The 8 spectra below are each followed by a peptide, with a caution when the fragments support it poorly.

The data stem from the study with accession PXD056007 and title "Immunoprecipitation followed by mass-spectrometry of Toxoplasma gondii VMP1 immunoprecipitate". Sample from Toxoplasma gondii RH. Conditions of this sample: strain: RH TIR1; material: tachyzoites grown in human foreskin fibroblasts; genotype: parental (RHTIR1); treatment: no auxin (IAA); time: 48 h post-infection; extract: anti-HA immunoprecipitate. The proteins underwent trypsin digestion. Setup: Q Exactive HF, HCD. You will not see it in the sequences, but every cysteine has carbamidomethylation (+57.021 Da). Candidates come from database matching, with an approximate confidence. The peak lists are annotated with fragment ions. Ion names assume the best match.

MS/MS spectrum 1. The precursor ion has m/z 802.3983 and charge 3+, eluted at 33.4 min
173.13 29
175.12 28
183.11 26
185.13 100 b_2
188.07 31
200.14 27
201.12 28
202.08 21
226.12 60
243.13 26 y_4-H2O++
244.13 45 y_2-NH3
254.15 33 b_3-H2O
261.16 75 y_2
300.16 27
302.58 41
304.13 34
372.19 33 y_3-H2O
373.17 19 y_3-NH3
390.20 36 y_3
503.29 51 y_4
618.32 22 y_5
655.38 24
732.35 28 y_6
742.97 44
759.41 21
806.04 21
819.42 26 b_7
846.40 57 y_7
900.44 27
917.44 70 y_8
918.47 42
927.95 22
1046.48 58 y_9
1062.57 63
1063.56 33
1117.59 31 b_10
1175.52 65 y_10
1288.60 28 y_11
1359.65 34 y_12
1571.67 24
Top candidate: LASYLDK[Formyl]VQALEEANNDLENK
Chance of being right: 85%
Chemical formula: C103H165N27O39
Precursor error: -1.1 ppm
Explained intensity: 56%
Protein match: Keratin, type I cytoskeletal 9 (KRT9, P35527)
Order taken from the database: L1-A2, S3-K7, V8-Q9, N20-K21

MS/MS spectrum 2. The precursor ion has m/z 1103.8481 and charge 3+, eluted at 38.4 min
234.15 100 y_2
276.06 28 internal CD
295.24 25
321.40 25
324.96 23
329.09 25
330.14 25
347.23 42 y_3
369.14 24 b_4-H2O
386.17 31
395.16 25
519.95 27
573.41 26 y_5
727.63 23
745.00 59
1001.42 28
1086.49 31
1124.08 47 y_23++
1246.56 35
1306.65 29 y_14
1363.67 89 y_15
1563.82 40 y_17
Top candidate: EAEGCDCLQGFQITHSLGGGTGS[Formyl]GMGTLLISK
Chance of being right: 15%
Next best: EAEGCDCLQGFQITHSLGGGTGSGMGT[Formyl]LLISK (confidence 10%); EAEGCDCLQGFQITHSLGGGT[Formyl]GSGMGTLLISK (confidence 10%)
Too few site-determining ions to place the modification firmly.

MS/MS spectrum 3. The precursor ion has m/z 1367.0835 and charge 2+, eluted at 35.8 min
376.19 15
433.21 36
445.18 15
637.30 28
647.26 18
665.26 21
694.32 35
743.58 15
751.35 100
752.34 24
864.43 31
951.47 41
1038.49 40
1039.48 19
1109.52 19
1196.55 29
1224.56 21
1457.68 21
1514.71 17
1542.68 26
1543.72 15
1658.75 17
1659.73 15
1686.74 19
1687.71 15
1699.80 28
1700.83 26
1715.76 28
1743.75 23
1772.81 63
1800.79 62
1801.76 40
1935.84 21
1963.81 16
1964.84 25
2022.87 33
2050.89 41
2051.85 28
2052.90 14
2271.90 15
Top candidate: no reliable match

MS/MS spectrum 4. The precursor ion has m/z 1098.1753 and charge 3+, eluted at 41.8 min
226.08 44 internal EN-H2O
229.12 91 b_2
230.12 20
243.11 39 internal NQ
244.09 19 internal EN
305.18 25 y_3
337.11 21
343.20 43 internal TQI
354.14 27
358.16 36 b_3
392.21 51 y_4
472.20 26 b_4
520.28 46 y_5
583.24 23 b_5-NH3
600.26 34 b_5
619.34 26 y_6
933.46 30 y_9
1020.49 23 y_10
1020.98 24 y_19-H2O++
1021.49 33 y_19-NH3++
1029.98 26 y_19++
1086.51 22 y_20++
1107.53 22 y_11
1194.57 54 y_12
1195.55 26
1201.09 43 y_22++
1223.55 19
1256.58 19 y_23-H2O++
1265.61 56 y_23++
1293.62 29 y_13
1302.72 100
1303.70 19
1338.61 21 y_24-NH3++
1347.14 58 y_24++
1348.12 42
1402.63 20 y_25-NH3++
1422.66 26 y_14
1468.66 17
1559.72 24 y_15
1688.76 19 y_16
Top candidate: DIENQYETQIT[Formyl]QIEHEVSSSGQEVQSSAK
Chance of being right: 85%
Chemical formula: C136H214N38O57
Precursor error: +0.8 ppm
Explained intensity: 78%
Protein match: Keratin, type I cytoskeletal 9 (KRT9, P35527)
Order taken from the database: D1-I2, T8-Q9, T11-I13, G21-E23, S27-K29

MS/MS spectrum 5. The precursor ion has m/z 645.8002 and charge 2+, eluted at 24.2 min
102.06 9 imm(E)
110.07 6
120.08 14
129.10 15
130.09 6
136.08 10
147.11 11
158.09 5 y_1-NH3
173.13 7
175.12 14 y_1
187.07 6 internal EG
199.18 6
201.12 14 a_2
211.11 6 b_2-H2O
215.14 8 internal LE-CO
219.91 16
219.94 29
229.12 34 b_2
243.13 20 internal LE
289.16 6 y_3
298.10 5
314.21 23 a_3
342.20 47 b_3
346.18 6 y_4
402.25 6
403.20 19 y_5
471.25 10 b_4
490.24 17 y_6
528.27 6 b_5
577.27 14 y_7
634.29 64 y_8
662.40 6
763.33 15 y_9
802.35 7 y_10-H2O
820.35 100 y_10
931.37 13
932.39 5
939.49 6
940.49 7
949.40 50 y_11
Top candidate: [Formyl]-SLLEGEGSSGGGGR
Chance of being right: 85%
Next best: S[Formyl]LLEGEGSSGGGGR (confidence 5%)
Too few site-determining ions to place the modification firmly.
Chemical formula: C50H83N17O23
Precursor error: +0.8 ppm
Explained intensity: 75%
Protein match: Keratin, type I cytoskeletal 10 (KRT10, P13645)
Order taken from the database: S1-L2

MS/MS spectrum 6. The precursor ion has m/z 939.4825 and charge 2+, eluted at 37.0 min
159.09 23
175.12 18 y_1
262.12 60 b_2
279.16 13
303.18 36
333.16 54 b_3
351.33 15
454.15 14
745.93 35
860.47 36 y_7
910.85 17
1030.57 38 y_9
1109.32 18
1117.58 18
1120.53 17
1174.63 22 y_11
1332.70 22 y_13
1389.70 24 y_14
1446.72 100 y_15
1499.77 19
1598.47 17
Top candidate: FNAVGGGTGSGLGCLLLER
Chance of being right: 99%
Chemical formula: C80H132N24O26S
Precursor error: +2.1 ppm
Explained intensity: 61%
Protein match: Tubulin alpha chain (P10873)
Cleavage: one end was not made by the enzyme
Order taken from the database: F1-N2, G7-T8, G9-S10, G11-L12, G13-E18

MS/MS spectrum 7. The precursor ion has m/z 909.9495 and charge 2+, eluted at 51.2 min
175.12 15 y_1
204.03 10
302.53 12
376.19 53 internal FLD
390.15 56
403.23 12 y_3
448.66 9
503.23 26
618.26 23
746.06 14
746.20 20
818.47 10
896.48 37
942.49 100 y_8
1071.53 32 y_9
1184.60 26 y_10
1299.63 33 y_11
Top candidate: CVFLDLEPT[Formyl]VVDEVR
Chance of being right: 35%

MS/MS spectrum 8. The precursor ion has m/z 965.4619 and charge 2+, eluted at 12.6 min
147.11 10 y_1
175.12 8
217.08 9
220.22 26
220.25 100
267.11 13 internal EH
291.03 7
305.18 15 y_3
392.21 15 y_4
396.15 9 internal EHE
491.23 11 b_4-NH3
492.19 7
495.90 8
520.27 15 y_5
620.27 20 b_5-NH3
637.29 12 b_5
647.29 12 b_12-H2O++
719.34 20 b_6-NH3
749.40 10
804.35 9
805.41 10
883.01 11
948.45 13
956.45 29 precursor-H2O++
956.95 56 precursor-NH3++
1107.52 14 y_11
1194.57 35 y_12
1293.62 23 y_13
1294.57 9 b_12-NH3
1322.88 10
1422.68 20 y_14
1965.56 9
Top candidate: QIEHEVSSSGQEVQSSAK
Chance of being right: 90%
Chemical formula: C78H128N24O33
Precursor error: +0.9 ppm
Explained intensity: 59%
Protein match: Keratin, type I cytoskeletal 9 (KRT9, P35527)
Cleavage: one end was not made by the enzyme
Order taken from the database: Q1-H4, S8-V13, S16-A17